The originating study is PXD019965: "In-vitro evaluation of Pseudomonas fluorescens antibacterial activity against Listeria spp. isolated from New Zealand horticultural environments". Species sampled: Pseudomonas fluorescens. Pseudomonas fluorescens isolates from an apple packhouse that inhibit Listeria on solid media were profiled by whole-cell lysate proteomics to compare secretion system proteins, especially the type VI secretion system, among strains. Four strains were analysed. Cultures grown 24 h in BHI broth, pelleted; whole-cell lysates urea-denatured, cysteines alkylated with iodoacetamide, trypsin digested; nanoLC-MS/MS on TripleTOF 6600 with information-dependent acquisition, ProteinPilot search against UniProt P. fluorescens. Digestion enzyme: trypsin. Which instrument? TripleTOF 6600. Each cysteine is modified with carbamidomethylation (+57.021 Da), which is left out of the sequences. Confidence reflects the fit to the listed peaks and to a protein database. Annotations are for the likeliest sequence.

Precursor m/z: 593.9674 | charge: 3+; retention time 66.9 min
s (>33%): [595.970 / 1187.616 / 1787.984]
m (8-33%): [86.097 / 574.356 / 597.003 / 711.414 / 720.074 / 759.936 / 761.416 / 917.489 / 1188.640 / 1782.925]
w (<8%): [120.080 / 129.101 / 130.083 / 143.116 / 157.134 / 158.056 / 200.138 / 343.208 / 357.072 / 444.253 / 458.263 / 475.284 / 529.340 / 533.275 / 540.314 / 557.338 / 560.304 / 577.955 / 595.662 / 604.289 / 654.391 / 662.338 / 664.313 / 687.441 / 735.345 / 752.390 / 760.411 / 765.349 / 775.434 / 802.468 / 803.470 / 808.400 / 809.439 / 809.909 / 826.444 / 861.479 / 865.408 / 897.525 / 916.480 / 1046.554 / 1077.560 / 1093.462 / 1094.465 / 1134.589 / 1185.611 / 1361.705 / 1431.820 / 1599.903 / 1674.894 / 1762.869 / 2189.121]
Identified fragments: 475.284 = y(4), 574.356 = y(5), 687.441 = y(6), 802.468 = y(7), 917.489 = y(8), 200.138 = b(2), 533.275 = b(5), 664.313 = b(6), 735.345 = b(7), 1093.462 = b(10), 129.101 = y(1)-H2O, 458.263 = y(4)-NH3, 557.338 = y(5)-NH3, 808.400 = b(15)-H2O^2, 86.097 = L/I immonium, 120.080 = F immonium
Leading candidate: KAFADMAQDDIVQTVK, 0.99
Modifications: none | Molecular formula: C77H126N20O26S | Mass error: -3.9 ppm | Matched intensity: 20% | Order not shown by the fragments: K1-A2, F3-D5, Q13-K16